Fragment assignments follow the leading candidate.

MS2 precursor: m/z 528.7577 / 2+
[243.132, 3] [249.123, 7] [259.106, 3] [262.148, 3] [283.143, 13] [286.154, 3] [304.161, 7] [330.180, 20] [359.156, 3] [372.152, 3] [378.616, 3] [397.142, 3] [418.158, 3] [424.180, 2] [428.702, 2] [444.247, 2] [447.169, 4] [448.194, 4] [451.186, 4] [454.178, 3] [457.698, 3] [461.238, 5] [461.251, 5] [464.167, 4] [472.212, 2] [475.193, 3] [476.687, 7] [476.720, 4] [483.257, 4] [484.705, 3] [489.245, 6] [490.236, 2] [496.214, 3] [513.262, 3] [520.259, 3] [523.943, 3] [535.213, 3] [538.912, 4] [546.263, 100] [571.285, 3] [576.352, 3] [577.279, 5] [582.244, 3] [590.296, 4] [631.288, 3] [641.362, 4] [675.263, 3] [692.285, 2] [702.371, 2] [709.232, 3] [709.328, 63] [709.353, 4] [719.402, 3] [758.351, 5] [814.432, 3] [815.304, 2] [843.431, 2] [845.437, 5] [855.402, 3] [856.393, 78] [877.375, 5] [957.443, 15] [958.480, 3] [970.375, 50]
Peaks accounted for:
mz,ion
249.123,internal-TF
286.154,y2-H2O+
304.161,y2+
330.180,b3-H2O+
372.152,internal-GGQE
428.702,y7++
472.212,y4-NH3+
489.245,y4+
546.263,y5+
709.328,y6+
856.393,y7+
957.443,y8+
Sequence: VTFYGGQER
Est. probability: 0.99
Monoisotopic mass: 1055.5036 Da | Mass error: -2.6 ppm | Bond coverage: 6 of 8 | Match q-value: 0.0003 | Protein: Glutathione reductase (CCNA_02387, A0A0H3C9N8) | Residues: 384-392 | Residues whose order the peaks leave open: G6-Q7, E8-R9

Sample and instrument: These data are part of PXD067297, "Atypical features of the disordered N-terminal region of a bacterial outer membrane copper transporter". Source species: Caulobacter vibrioides NA1000. Sample conditions: strain: NA1000; medium: PYE. Protein digestion was performed with trypsin. MS/MS acquired on timsTOF Pro.